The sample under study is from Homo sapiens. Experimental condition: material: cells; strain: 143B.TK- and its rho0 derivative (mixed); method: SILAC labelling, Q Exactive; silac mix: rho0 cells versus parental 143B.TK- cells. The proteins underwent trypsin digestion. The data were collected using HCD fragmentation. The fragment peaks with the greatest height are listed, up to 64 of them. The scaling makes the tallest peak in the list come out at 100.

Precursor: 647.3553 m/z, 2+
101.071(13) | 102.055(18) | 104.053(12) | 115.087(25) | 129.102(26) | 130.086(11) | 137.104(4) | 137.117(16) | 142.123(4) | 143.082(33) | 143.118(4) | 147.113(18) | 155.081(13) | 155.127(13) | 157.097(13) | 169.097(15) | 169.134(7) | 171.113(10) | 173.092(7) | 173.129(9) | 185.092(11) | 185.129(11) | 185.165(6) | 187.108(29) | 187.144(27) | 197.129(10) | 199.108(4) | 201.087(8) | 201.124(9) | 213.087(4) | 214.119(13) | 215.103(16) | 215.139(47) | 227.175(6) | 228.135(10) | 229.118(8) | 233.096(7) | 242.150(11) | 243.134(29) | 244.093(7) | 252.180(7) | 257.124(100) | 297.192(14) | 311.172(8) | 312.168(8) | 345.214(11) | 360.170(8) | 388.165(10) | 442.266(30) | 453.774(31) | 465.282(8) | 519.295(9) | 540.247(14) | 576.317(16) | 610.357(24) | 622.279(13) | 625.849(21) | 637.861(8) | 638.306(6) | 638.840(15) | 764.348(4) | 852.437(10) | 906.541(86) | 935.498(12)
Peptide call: (carb)-VNMPAKPAPPTK
Conf.: near certain, 99%
Also possible: none in contention
Modifications: carbamylation on the N-terminus | Chemical formula: C57H96N16O16S | Error: +3.8 ppm | Protein match: Cytoskeleton-associated protein 5 (CKAP5, Q14008) | Protein's organism: Homo sapiens | Precursor neutral mass: 1292.696 Da | Stretches of unproven order: P4-K6, P7-A8, P10-T11
Peak labels: immonium M = 104.053, a1 = 115.087, y1-H2O = 129.102, y1-NH3 = 130.086, b1 = 143.082, y1 = 147.113, int. PA = 169.097, int. PT-CO = 171.113, int. PT = 199.108, b2 = 257.124, int. PAK = 297.192, y3 = 345.214, a3 = 360.170, b3 = 388.165, y4 = 442.266, y9++ = 453.774, int. PAKPA = 465.282, y10++ = 519.295, y11++ = 576.317, y6 = 610.357, parent-NH3++ = 638.840, b8 = 852.437, y9 = 906.541